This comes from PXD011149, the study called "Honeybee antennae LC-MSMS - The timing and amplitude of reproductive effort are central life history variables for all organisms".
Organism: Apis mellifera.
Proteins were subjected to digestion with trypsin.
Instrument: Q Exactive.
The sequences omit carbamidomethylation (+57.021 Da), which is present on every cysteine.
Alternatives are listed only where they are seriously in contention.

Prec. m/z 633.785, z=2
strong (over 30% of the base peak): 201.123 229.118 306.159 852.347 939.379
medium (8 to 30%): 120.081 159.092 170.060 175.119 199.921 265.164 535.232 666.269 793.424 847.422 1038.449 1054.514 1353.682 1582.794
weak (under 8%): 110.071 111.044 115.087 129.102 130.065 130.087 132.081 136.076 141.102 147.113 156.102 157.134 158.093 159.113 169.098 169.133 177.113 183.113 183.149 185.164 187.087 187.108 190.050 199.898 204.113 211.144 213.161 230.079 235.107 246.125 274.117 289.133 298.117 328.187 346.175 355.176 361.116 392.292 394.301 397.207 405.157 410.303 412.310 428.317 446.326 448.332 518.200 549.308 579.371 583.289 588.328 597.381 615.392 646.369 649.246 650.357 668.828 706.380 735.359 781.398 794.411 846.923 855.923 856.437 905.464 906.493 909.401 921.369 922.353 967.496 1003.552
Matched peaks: y1-NH3 at 158.09; imm W at 159.09; VS-CO internal at 159.11; VS-H2O internal at 169.10; y1 at 175.12; LV-CO internal at 185.16; VS internal at 187.11; a2 at 201.12; LV internal at 213.16; b2 at 229.12; ND internal at 230.08; SW-CO internal at 246.13; SW internal at 274.12; y2-NH3 at 289.13; y2 at 306.16; b3 at 328.19; MND internal at 361.12; b4-H2O at 397.21; SWM internal at 405.16; y4-NH3 at 518.20; y4 at 535.23; b5-H2O at 583.29; y5-NH3 at 649.25; y5 at 666.27; y6 at 852.35; y7-H2O at 921.37; y7-NH3 at 922.35; y7 at 939.38; y8 at 1038.45
First choice: DLVSWMNDMR (99%)
Formula: C53H83N15O17S2 | Calculated monoisotopic mass: 1265.5533 Da | Explained intensity: 66% | Bonds covered: 7 of 9 | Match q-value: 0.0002 | Source protein: Spectrin alpha chain isoform X1 (551291, A0A7M7IGA1) | Protein positions: 376-385